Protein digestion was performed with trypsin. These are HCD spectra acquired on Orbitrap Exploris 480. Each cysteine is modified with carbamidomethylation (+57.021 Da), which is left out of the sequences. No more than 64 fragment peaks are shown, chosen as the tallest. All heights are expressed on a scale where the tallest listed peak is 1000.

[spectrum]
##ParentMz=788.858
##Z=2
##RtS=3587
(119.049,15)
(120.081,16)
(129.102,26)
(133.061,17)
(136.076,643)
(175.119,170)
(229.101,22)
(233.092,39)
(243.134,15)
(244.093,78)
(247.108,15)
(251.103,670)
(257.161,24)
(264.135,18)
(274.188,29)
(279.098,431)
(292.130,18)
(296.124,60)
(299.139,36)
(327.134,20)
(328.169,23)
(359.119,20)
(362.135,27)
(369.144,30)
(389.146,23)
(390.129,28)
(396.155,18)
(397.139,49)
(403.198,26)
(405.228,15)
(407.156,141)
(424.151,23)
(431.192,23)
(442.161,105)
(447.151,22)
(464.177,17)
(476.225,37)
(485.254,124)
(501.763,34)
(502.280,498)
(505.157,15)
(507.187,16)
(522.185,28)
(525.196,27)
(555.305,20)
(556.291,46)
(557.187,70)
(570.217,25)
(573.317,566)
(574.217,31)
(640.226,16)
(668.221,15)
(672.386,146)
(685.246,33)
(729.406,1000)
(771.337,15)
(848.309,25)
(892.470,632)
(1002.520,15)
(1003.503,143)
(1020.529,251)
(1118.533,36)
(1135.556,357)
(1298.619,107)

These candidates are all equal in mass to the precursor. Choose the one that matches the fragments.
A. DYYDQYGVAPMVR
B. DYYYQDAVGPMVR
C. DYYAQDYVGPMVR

A; DYYDQYGVAPMVR. Matched ions (b and y): 16 for A, 10 for B and 8 for C.

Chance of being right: 0.99
Annotated peaks: y7 (729.41), a2 (251.10), immonium Y (136.08), y8 (892.47), y5 (573.32), y4 (502.28), b2 (279.10), y10 (1135.56), y9 (1020.53), y1 (175.12), y6 (672.39), y9-17 (1003.50), internal YDQ (407.16), y4-17 (485.25), y11 (1298.62), b3 (442.16), internal DQ (244.09), b4 (557.19), y5-17 (556.29), y10-17 (1118.53), internal YY-28 (299.14), b5 (685.25), y2 (274.19), internal YYDQ (570.22), b6 (848.31), y2-17 (257.16), b3-18 (424.15), internal PMV (328.17), internal PM (229.10), internal YY (327.13), internal QY (292.13), internal QY-28 (264.14), internal DQYG (464.18), y3 (405.23), b5-17 (668.22)